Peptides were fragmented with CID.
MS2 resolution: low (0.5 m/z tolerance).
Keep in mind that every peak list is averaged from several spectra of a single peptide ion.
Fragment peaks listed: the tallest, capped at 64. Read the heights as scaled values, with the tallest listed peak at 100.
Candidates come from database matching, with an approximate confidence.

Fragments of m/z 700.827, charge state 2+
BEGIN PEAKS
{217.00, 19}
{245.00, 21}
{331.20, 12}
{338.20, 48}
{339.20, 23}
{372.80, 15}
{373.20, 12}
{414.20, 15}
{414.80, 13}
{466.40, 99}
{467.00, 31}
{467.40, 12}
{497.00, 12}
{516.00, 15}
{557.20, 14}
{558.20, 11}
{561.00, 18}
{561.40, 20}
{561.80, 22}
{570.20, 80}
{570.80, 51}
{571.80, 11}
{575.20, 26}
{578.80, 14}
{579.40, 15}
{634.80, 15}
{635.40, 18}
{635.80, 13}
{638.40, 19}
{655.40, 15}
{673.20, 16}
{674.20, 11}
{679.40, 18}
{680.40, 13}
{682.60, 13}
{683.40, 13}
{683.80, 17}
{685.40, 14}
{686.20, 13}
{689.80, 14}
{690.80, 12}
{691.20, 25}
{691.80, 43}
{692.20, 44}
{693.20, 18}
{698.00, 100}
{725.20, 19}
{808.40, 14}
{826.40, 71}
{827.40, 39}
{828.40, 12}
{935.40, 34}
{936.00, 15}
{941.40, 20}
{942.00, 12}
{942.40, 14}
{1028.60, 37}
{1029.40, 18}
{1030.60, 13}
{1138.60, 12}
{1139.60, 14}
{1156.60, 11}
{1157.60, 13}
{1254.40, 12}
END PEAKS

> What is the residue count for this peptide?
It has 12 residues.

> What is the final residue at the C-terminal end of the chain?
K, that is, lysine.

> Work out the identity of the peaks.
217.00 is a2 | 245.00 is b2 | 373.20 is b3 | 466.40 is y3 | 557.20 is b5-18 | 575.20 is b5 | 578.80 is y10(2+) | 635.40 is y11(2+) | 638.40 is y5 | 692.20 is prec-18(2+) | 725.20 is y6 | 808.40 is y7-18 | 826.40 is y7 | 827.40 is y7 M+1 | 935.40 is b9 | 941.40 is y8 | 1028.60 is y9 | 1029.40 is y9 M+1 | 1138.60 is y10-18 | 1156.60 is y10 | 1254.40 is b11

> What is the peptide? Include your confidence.
MIQSDTSGDYRK
Reliability: 0.99

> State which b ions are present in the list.
b2, b3, b5, b9 and b11.